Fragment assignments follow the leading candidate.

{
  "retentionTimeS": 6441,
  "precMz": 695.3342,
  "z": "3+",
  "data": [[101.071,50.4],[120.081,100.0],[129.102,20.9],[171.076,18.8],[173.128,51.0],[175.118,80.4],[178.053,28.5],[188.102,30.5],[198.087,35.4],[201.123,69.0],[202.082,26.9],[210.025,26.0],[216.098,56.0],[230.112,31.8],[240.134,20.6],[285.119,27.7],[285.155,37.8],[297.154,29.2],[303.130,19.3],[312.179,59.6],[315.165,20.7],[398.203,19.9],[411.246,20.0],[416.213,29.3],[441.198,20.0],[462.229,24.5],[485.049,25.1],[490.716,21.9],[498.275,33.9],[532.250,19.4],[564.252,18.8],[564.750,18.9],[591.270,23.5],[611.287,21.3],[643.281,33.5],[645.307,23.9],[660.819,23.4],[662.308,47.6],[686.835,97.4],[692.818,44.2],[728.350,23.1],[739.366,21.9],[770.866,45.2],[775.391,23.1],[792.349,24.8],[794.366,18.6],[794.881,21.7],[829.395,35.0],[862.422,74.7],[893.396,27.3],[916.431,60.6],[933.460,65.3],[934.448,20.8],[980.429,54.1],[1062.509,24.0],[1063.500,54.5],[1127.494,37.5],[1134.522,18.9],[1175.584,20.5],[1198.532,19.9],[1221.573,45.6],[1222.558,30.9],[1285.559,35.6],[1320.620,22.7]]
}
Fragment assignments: 101.071 -> immonium Q; 120.081 -> immonium F; 173.128 -> a2; 175.118 -> y1; 201.123 -> b2; 202.082 -> internal SN; 230.112 -> internal TQ; 285.119 -> internal SNT-H2O; 285.155 -> internal QGV; 297.154 -> b3-H2O; 303.130 -> internal SNT; 312.179 -> y2; 315.165 -> b3; 398.203 -> b4-H2O; 411.246 -> y3; 416.213 -> b4; 490.716 -> y8^2+; 498.275 -> y4; 532.250 -> y9-CH4SO^2+; 564.252 -> y9^2+; 564.750 -> y9^2+ isotope; 611.287 -> y11-CH4SO^2+; 643.281 -> y11^2+; 645.307 -> y5; 660.819 -> y12-CH4SO^2+; 692.818 -> y12^2+; 728.350 -> y6-CH4SO; 770.866 -> y14^2+; 792.349 -> y6; 829.395 -> y7-CH4SO; 893.396 -> y7; 916.431 -> y8-CH4SO; 980.429 -> y8; 1063.500 -> y9-CH4SO; 1127.494 -> y9; 1198.532 -> y10; 1221.573 -> y11-CH4SO; 1285.559 -> y11
Peptide: LSNTQGVVSAFSTM(+15.99)M(+15.99)SVHR (almost certain)
PTMs: oxidation on M14 and oxidation on M15 | Elemental formula: C86H142N26O30S2 | Error: -0.9 ppm | Explained intensity: 62% | Protein match: ATP synthase peripheral stalk subunit OSCP, mitochondrial (ATP5PO, P48047) | Precursor neutral mass: 2082.981 Da | Stretches of unproven order: L1-S2, G6-V7
Likely co-fragmented peptide: QSLEASLAETEGR, 2+, precursor 695.85. Ions: 216.098 -> b2; 462.229 -> y4; 591.270 -> y5; 662.308 -> y6; 775.391 -> y7; 862.422 -> y8; 933.460 -> y9; 1062.509 -> y10; 1175.584 -> y11

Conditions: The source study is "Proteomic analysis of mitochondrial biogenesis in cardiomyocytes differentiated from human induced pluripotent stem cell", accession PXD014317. Species listed for the study: Homo sapiens and Mus musculus. Sample conditions: material: iPSC-derived cardiomyocytes; time: day 105 of differentiation; extract: mitochondria-enriched protein extract. Proteins were proteolysed with trypsin. Acquisition instrument: Q Exactive.